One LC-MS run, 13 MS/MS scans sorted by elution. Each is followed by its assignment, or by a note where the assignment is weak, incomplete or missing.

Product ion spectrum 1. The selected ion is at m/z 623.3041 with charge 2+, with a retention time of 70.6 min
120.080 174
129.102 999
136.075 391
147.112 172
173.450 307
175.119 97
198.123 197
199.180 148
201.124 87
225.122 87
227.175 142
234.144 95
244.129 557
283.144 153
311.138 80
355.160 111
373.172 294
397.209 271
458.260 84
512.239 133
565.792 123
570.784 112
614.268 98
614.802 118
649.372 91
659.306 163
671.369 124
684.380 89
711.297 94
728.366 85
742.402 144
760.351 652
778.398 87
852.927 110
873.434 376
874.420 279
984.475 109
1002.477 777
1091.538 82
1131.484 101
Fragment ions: 120.08 (immonium F), 129.10 (y1-H2O), 136.08 (immonium Y), 147.11 (y1), 234.14 (y2), 244.13 (b2), 355.16 (b3-H2O), 373.17 (b3), 397.21 (y3), 512.24 (y4), 659.31 (y5), 760.35 (y6), 873.43 (y7), 984.48 (y8-H2O), 1002.48 (y8)
Interpretation: GK[Carboxymethyl]EITFDYSK [likely]

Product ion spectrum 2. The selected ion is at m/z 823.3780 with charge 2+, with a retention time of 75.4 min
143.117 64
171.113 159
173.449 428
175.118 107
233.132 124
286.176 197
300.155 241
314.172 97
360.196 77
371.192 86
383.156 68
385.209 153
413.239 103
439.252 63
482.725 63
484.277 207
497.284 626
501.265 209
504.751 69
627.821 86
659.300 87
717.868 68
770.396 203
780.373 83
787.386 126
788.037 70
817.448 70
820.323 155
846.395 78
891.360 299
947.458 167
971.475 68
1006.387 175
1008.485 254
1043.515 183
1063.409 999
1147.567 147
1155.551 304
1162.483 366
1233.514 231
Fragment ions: 143.12 (a2), 171.11 (b2), 175.12 (y1), 300.16 (b3), 314.17 (internal AEL), 385.21 (internal AELA), 413.24 (b4), 484.28 (b5), 820.32 (y7), 891.36 (y8), 1006.39 (y9), 1063.41 (y10), 1162.48 (y11), 1233.51 (y12)
Interpretation: VAELAVGDAC[+58.0055]TGS[+27.9949]NPR [long shot] or VAELAVGDAC[+58.0055]T[+27.9949]GSNPR [long shot]
The peaks do not settle the modification site.

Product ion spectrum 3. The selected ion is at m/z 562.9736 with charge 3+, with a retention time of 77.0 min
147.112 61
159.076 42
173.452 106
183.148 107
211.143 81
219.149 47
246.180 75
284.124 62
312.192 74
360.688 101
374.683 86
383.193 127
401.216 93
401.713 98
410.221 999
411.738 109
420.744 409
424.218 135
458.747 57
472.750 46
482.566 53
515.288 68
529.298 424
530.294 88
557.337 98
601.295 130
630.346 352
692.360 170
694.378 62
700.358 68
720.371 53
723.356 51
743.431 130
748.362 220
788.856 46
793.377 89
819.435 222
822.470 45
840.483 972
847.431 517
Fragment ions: 147.11 (y1), 183.15 (internal PL-CO), 211.14 (internal PL), 246.18 (y2), 284.12 (internal PGE), 312.19 (internal PLT), 374.68 (b5++), 383.19 (internal PGEV), 411.74 (y8-H2O++), 420.74 (y8++), 424.22 (b6++), 472.75 (b7++), 529.30 (y5), 601.30 (b4), 630.35 (y6), 720.37 (a5), 743.43 (y7), 748.36 (b5), 819.44 (a6), 822.47 (y8-H2O), 840.48 (y8), 847.43 (b6)
Interpretation: RK[Carboxymethyl]EEFVPLTPGEVK [likely]

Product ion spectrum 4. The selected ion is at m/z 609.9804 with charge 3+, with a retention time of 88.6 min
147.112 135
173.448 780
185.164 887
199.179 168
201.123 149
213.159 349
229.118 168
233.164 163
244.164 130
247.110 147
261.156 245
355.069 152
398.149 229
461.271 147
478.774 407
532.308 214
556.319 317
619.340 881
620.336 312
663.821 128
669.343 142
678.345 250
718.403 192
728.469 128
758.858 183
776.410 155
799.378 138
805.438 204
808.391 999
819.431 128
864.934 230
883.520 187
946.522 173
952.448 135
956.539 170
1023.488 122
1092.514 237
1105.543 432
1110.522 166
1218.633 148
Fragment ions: 147.11 (y1), 185.16 (a2), 201.12 (internal SI), 213.16 (b2), 261.16 (y3), 398.15 (internal VC[+58.0055]H), 461.27 (y5), 532.31 (y6), 619.34 (y7), 669.34 (y15-H2O++), 678.35 (y15++), 718.40 (y8), 758.86 (y16++), 799.38 (y17-H2O++), 805.44 (y9), 808.39 (y17++), 864.93 (y18++), 952.45 (b9), 1023.49 (b10), 1092.51 (b11-H2O), 1105.54 (y13), 1110.52 (b11), 1218.63 (y14)
Interpretation: VIVC[+58.0055]HLGN[+0.9840]GASVSASIGGK [very likely]

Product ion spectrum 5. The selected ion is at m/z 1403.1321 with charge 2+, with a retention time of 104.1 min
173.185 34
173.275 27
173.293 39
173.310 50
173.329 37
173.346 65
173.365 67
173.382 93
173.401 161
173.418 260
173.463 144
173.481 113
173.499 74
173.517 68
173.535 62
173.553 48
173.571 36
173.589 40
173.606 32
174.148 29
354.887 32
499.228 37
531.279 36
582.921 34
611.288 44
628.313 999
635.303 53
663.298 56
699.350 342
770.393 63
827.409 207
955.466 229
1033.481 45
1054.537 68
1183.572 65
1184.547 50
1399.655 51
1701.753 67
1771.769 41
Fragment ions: 611.29 (y6-NH3), 628.31 (y6), 635.30 (a6), 663.30 (b6), 699.35 (y7), 770.39 (y8), 827.41 (y9), 955.47 (y10), 1033.48 (b9), 1054.54 (y11), 1183.57 (y12), 1399.66 (y14), 1771.77 (y18)
Interpretation: AELEGYLEQAGDESEEVQGAAPGNANR selected as M+1 [very likely]
Formula: C115H178N34O48
Cleavages seen: 10 of 26
Protein's organism: [Clostridium] asparagiforme

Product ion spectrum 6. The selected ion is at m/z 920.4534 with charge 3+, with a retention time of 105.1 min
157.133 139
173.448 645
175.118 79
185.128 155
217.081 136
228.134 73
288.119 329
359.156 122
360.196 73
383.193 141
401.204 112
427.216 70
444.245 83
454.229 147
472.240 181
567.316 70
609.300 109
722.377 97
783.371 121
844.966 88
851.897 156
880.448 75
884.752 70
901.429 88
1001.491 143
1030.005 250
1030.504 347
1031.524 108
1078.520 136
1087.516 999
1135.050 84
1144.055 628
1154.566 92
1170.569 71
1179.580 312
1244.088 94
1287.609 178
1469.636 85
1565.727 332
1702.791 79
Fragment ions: 157.13 (a2), 175.12 (y1), 185.13 (b2), 217.08 (internal SE), 228.13 (internal AVG), 288.12 (internal ASE), 359.16 (internal ASEA), 360.20 (y3), 383.19 (b4-H2O), 401.20 (b4), 444.25 (a5), 454.23 (b5-H2O), 472.24 (b5), 567.32 (b6-H2O), 783.37 (y14++), 851.90 (y15++), 901.43 (y16++), 1001.49 (y18++), 1030.01 (y19++), 1030.50 (y19++ isotope), 1078.52 (y20-H2O++), 1087.52 (y20++), 1135.05 (y21-H2O++), 1144.06 (y21++), 1170.57 (y22-H2O++), 1179.58 (y22++), 1244.09 (y23++), 1287.61 (y24++), 1565.73 (y14), 1702.79 (y15)
Interpretation: LASEALN[Deamidated]GTVVHPGEEFSFNQAVGQR selected as M+1 [very likely]
Formula: C120H184N34O41
Cleavages seen: 12 of 25
Protein's organism: Enterocloster hominis

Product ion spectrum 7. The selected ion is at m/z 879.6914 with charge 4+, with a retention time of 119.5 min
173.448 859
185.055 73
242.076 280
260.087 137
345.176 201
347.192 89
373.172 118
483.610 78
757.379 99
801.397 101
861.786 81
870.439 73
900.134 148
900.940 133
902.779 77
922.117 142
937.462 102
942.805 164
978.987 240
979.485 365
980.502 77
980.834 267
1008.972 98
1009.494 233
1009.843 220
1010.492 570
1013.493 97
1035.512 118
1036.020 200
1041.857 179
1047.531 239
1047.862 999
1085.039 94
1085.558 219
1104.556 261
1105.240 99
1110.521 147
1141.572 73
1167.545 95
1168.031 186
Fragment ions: 185.06 (b2-H2O), 242.08 (b3-H2O), 260.09 (b3), 345.18 (a4), 347.19 (y3), 373.17 (b4), 801.40 (y15++), 900.94 (y17++), 942.81 (y27+++), 978.99 (y19++), 979.49 (y19++ isotope), 980.50 (y28+++), 980.83 (y28+++ isotope), 1013.49 (y9), 1035.51 (y20++), 1036.02 (y20++ isotope), 1047.53 (y30+++), 1047.86 (y30+++ isotope), 1141.57 (y10)
Interpretation: DSGINSIEDLDGKVIGVAQGSTSQKGFEAYVAEK selected as M+3 [very likely]
Formula: C151H242N40O56
Cleavages seen: 11 of 33
Protein's organism: [Clostridium] asparagiforme

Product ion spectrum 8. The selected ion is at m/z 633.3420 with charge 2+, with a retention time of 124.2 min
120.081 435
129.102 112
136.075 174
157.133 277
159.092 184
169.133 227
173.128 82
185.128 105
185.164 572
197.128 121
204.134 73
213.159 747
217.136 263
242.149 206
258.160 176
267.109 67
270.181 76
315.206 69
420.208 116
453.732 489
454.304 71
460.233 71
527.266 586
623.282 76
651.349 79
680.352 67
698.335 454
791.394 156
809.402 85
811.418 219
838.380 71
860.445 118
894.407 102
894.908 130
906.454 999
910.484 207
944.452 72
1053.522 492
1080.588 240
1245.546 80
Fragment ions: 120.08 (immonium F), 129.10 (y1-H2O), 185.16 (a2), 204.13 (y2), 213.16 (b2), 420.21 (y4), 453.73 (y8++), 527.27 (y9++), 791.39 (y7-H2O), 809.40 (y7), 906.45 (y8), 1053.52 (y9)
Interpretation: VLFPT[Formyl]FLSEGK [very likely]
Formula: C61H92N12O17
Cleavages seen: 5 of 10
Protein's organism: Enterocloster citroniae

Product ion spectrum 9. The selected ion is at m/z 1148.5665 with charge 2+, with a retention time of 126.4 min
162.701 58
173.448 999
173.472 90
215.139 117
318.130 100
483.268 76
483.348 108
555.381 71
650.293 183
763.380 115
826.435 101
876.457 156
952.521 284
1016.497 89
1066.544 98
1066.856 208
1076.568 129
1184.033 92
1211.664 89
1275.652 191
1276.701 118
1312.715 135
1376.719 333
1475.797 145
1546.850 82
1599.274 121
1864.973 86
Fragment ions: 650.29 (y6), 763.38 (y7), 876.46 (y8), 1076.57 (y10), 1275.65 (y13), 1312.72 (y14-CH4SO), 1376.72 (y14), 1475.80 (y15), 1546.85 (y16)
Interpretation: EGVYAGGDAVTGAATVILAM[Oxidation]EAGR selected as M+1 [very likely]
Formula: C97H159N27O35S
Cleavages seen: 8 of 23

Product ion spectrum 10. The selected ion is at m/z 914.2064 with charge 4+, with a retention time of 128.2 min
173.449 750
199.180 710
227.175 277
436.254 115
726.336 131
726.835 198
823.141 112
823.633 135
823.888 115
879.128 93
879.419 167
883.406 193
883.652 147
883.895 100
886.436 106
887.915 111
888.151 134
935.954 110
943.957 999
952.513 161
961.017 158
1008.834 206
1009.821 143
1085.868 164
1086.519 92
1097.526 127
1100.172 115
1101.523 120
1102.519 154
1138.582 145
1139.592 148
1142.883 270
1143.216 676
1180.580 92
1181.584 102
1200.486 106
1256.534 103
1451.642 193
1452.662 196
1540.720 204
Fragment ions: 199.18 (a2), 227.18 (b2), 436.25 (internal IPPQ), 726.34 (y11++), 726.84 (y11++ isotope), 886.44 (y14-H2O++), 943.96 (y15++), 1008.83 (y25+++), 1101.52 (b10), 1102.52 (b10 isotope), 1142.88 (y29+++), 1143.22 (y29+++ isotope), 1180.58 (y30+++), 1451.64 (y11), 1540.72 (b14)
Interpretation: IIGDETPITC[+58.0055]RPADLIPPQLPQFEKEC[+58.0055]AQWK selected as M+1 [toss-up]

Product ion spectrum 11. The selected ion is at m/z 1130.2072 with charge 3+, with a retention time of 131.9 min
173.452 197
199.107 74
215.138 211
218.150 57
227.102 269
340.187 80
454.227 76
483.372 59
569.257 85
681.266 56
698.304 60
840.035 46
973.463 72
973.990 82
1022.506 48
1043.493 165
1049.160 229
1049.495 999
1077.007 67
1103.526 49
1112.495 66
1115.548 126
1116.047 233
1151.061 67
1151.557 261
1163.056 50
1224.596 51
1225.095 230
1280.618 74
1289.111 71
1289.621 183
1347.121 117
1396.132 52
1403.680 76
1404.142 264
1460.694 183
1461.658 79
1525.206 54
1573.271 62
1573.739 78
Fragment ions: 215.14 (a2), 218.15 (y2), 340.19 (b3), 1022.51 (y17++), 1049.50 (y27+++), 1115.55 (y19++), 1116.05 (y19++ isotope), 1151.06 (y20++), 1224.60 (y21++), 1289.11 (y22++), 1289.62 (y22++ isotope), 1404.14 (y24++), 1460.69 (y25++), 1525.21 (y26++), 1573.74 (y27++)
Interpretation: EIPELN[Deamidated]DEFAGEVSEFETLDEYKKDIEAK [likely] or EIPELNDEFAGEVSEFETLDEYKKDIEAK selected as M+1 [long shot]
Either deamidation, or the instrument picked a heavier isotope.
Protein's organism: [Clostridium] asparagiforme

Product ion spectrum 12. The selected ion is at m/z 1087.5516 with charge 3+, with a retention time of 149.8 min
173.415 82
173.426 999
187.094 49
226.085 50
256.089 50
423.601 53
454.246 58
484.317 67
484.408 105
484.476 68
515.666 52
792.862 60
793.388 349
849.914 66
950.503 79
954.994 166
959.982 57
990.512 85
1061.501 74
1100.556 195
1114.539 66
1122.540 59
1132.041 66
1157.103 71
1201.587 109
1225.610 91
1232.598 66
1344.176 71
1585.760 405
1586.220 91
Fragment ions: 793.39 (y13++), 849.91 (y14++), 954.99 (y16++), 990.51 (y17++), 1100.56 (y19++), 1157.10 (y20++), 1344.18 (y24++), 1585.76 (y13)
Interpretation: VGDTAEFGGLLGYAPIIPVNTFSC[+58.0055]EKFVTR selected as M+1 [toss-up]

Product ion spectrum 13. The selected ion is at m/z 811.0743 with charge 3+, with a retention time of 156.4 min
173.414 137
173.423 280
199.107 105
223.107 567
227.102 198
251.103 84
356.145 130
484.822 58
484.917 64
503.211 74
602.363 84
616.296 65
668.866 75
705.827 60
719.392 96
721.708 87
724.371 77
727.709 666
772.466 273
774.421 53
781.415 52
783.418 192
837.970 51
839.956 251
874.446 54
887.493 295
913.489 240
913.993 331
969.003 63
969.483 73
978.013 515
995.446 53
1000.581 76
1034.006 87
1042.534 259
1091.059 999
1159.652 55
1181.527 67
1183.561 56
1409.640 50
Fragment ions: 199.11 (internal PE-CO), 223.11 (a2), 227.10 (internal PE), 251.10 (b2), 356.15 (internal PEE), 503.21 (internal PEEF), 602.36 (y5), 616.30 (internal PEEFI), 668.87 (y13++), 719.39 (y14++), 727.71 (y20+++), 772.47 (y7), 774.42 (y15-H2O++), 783.42 (y15++), 839.96 (y16++), 913.49 (y17++), 913.99 (y17++ isotope), 969.00 (y18-H2O++), 978.01 (y18++), 1034.01 (y19-NH3++), 1042.53 (y19++), 1091.06 (y20++), 1409.64 (b13)
Interpretation: SYPEEFIQTGVSAIDGLNTLVR with a sodium ion in place of a proton (+21.982 Da) (unlocalised) [very likely]

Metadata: Protein cleavage by trypsin. Recorded on Orbitrap Fusion.